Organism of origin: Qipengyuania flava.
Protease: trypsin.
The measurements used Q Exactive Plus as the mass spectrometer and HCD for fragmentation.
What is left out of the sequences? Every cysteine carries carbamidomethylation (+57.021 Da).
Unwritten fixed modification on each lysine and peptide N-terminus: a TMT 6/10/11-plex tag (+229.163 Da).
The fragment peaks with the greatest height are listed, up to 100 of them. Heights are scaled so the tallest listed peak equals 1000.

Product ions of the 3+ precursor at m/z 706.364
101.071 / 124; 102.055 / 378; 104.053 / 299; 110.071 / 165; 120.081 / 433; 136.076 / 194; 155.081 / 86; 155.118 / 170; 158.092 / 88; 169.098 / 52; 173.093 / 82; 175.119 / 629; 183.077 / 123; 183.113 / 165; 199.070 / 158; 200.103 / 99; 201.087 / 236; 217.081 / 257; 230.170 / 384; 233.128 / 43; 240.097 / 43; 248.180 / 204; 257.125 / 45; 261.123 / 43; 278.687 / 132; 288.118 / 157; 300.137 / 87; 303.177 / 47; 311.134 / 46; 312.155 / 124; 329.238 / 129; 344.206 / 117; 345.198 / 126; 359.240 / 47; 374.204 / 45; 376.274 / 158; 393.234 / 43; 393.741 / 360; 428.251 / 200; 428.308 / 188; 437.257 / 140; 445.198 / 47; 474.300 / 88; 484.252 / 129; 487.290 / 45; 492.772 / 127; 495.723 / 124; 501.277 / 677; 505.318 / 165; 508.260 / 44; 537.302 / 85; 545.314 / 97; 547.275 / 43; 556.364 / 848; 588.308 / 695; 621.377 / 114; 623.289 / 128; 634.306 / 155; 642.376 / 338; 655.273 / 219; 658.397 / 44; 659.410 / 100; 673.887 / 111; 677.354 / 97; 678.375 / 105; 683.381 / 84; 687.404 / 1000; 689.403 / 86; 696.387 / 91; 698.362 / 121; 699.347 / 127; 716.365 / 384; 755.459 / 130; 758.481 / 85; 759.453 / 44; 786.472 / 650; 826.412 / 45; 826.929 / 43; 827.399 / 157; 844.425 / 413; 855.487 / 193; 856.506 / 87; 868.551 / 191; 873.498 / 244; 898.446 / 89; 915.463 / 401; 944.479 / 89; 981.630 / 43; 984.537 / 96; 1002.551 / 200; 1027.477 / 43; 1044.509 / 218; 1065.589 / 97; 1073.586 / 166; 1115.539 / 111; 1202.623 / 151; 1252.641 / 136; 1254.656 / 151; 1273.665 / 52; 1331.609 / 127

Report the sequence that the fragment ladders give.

The precursor has m/z 706.364 and charge 3+, which gives a neutral mass of 2116.070 Da.

Here is the y series, read from the C-terminus and starting from water plus a proton (19.018):
y1 175.119: +156.101 = R
y2 303.177: +128.058 = Q
y4 501.277: +198.100 = maybe P + T; order not shown
y5 588.308: +87.031 = S
y6 716.365: +128.057 = Q
y7 844.425: +128.060 = Q
y8 915.463: +71.038 = A
y9 1044.509: +129.046 = E
y10 1115.539: +71.030 = A
y12 1331.609: +216.070 = maybe D + T, or E + S; order not shown
MH+ exceeds the last y ion by 785.47, corresponding to unidentified residues

The b ions, taken from the N-terminus, build up from a proton (1.007):
b1 329.238: +328.231 = V with the terminal +229.16
b2 428.308: +99.070 = V
b3 556.364: +128.056 = Q
b4 687.404: +131.040 = M
b5 786.472: +99.068 = V
b6 873.498: +87.026 = S
b7 1002.551: +129.053 = E
b8 1073.586: +71.035 = A
b9 1202.623: +129.037 = E
b10 1273.665: +71.042 = A

That gives VVQMVSEAEAQQS(198.100 Da)QR; these steps do not settle the rest.

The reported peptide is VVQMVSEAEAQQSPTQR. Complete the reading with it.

198.100: PT, 198.100 by calculation
Total: 2116.079 Da calculated, 2116.070 Da from the precursor.

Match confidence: firm
Peak annotations: 101.071 Q immonium, 102.055 E immonium, 104.053 M immonium, 158.092 y1-NH3, 173.093 int. EA-CO, 175.119 y1, 183.077 int. EA-H2O, 199.070 int. SE-H2O, 200.103 int. AQ, 201.087 int. EA, 217.081 int. SE, 230.170 intact tag, 257.125 int. QQ, 288.118 int. SEA, 303.177 y2, 329.238 b1, 428.308 b2, 484.252 y4-NH3, 501.277 y4, 556.364 b3, 588.308 y5, 659.410 a4, 687.404 b4, 698.362 y6-H2O, 699.347 y6-NH3, 716.365 y6, 758.481 a5, 786.472 b5, 826.412 y7-H2O, 827.399 y7-NH3, 844.425 y7, 855.487 b6-H2O, 873.498 b6, 898.446 y8-NH3, 915.463 y8, 984.537 b7-H2O, 1002.551 b7, 1027.477 y9-NH3, 1044.509 y9, 1073.586 b8, 1115.539 y10, 1202.623 b9, 1273.665 b10, 1331.609 y12
Likely co-fragmented peptide: DTVLTYEALR, charge 2, m/z 705.39; its peaks: 359.240 y3, 545.314 b3, 658.397 b4, 1065.589 y9